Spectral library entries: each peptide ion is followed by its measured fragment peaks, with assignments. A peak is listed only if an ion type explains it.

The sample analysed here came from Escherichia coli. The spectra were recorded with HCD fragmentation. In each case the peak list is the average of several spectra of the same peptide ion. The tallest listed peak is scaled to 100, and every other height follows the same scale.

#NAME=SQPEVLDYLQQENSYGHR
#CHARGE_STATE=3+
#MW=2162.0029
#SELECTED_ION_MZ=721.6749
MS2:
  175.12   64 (y1)
  199.07   19 (b2-NH3)
  199.11   40 (int(PE-CO))
  216.10   97 (b2)
  226.12   26 (int(QP))
  227.10   100 (int(PE))
  326.17   76 (int(PEV))
  369.20   29 (y3)
  439.26   17 (int(PEVL))
  532.26   16 (y4)
  554.28   46 (int(PEVLD))
  619.29   23 (y5)
  717.34   34 (int(PEVLDY))
  733.34   43 (y6)
  862.38   50 (y7)
  973.42   22 (y8-NH3)
  974.46   34 (y16²⁺)
  990.44   58 (y8)
  1101.48   21 (y9-NH3)
  1118.50   56 (y9)
  1231.58   36 (y10)
  1394.65   28 (y11)
  1509.67   22 (y12)
END
Confidence: 0.99

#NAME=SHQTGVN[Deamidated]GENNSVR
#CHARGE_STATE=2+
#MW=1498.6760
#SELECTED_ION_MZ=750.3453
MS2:
  110.07   5 (H immonium)
  175.12   9 (y1)
  197.10   11 (a2)
  207.09   3 (b2-H2O)
  225.10   100 (b2)
  266.12   3 (int(HQ))
  335.15   5 (b3-H2O)
  353.16   31 (b3)
  454.20   8 (b4)
  511.23   5 (b5)
  582.30   3 (a6)
  589.30   4 (y5)
  610.29   10 (b6)
  629.29   5 (y12-H2O²⁺)
  706.83   8 (y13²⁺)
  725.32   4 (b7)
  741.34   11 (precursor-H2O²⁺)
  741.83   16 (precursor-NH3²⁺)
  775.37   34 (y7)
  873.37   3 (y8-NH3)
  890.40   38 (y8)
  989.46   6 (y9)
  1046.49   24 (y10)
  1147.53   41 (y11)
  1257.58   6 (y12-H2O)
  1258.57   18 (y12-NH3)
  1275.59   27 (y12)
END
Confidence: 0.99

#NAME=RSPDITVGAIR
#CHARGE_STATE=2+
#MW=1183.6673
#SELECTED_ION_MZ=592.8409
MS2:
  112.09   18 (R-NH3 immonium)
  157.11   20 (y1-H2O)
  158.09   20 (y1-NH3)
  175.12   100 (y1)
  216.15   9 (a2)
  227.12   15 (b2-NH3)
  228.13   19 (int(VGA))
  242.15   9 (int(GAI))
  244.14   12 (b2)
  271.18   17 (y2-NH3)
  288.20   6 (y2)
  326.17   5 (int(PDI))
  376.21   5 (b7-H2O²⁺)
  399.24   5 (y4-NH3)
  416.26   10 (y4)
  439.19   11 (b4-NH3)
  456.22   39 (b4)
  583.84   13 (precursor-H2O²⁺)
  584.33   43 (precursor-NH3²⁺)
  616.38   16 (y6)
  729.46   40 (y7)
  826.44   14 (b8)
  844.49   14 (y8)
  869.49   13 (a9)
  897.48   19 (b9)
  941.54   33 (y9)
  982.57   16 (a10)
  1010.56   8 (b10)
  1028.57   20 (y10)
END
Confidence: 0.99